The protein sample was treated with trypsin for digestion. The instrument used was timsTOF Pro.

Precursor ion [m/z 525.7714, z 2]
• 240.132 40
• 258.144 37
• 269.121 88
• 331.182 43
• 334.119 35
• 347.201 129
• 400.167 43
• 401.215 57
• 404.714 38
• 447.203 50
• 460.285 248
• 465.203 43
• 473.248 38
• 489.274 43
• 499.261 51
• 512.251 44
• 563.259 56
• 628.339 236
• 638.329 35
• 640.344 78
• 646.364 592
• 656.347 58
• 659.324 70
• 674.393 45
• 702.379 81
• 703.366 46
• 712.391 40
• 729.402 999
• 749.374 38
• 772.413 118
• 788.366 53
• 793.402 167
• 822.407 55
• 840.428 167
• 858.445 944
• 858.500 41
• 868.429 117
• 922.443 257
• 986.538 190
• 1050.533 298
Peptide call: KEM[Oxidation]WLATR
Assignment confidence: 99%
Bond coverage: 5 of 7
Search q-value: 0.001
Measured neutral mass: 1049.528 Da
Order taken from the database: A6-R8
Peak annotations:
• 240.132 40 (b(2)-H2O)
• 258.144 37 (b(2))
• 269.121 88 (n/a)
• 331.182 43 (n/a)
• 334.119 35 (n/a)
• 347.201 129 (y(3))
• 400.167 43 (n/a)
• 401.215 57 (n/a)
• 404.714 38 (n/a)
• 447.203 50 (M[Oxidation]WL internal)
• 460.285 248 (y(4))
• 465.203 43 (n/a)
• 473.248 38 (n/a)
• 489.274 43 (n/a)
• 499.261 51 (n/a)
• 512.251 44 (n/a)
• 563.259 56 (n/a)
• 628.339 236 (n/a)
• 638.329 35 (n/a)
• 640.344 78 (b(5)-CH4SO)
• 646.364 592 (y(5))
• 656.347 58 (n/a)
• 659.324 70 (n/a)
• 674.393 45 (n/a)
• 702.379 81 (n/a)
• 703.366 46 (n/a)
• 712.391 40 (n/a)
• 729.402 999 (y(6)-CH4SO)
• 749.374 38 (n/a)
• 772.413 118 (n/a)
• 788.366 53 (n/a)
• 793.402 167 (y(6))
• 822.407 55 (n/a)
• 840.428 167 (n/a)
• 858.445 944 (y(7)-CH4SO)
• 858.500 41 (n/a)
• 868.429 117 (n/a)
• 922.443 257 (y(7))
• 986.538 190 (n/a)
• 1050.533 298 (prec)